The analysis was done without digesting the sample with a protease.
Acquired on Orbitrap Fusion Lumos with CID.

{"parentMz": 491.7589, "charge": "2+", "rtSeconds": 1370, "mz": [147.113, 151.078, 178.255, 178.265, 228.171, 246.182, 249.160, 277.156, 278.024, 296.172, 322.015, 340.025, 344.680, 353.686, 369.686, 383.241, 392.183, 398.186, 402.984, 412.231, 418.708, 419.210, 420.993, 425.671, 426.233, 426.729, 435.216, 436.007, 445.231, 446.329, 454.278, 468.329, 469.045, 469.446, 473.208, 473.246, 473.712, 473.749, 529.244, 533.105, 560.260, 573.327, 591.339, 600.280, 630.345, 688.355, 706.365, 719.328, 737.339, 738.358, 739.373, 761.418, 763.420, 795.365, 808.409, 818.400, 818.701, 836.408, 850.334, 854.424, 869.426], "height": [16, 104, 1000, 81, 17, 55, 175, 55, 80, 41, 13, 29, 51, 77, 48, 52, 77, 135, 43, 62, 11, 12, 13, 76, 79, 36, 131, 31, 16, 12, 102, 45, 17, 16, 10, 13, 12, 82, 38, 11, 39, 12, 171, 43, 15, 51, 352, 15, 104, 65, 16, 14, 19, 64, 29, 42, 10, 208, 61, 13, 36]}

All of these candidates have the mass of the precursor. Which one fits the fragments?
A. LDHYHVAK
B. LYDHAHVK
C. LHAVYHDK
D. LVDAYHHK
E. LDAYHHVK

B

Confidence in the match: 0.99
Peaks accounted for:
147.11  y1
228.17  y2-H2O
246.18  y2
249.16  a2
277.16  b2
296.17  y5(2+)
344.68  y6-H2O(2+)
353.69  y6(2+)
383.24  y3
392.18  b3
418.71  b7(2+)
435.22  y7(2+)
445.23  internal-HAHV
454.28  y4
529.24  b4
591.34  y5
600.28  b5
688.36  y6-H2O
706.37  y6
719.33  b6-H2O
737.34  b6
808.41  a7
818.40  b7-H2O
836.41  b7
869.43  y7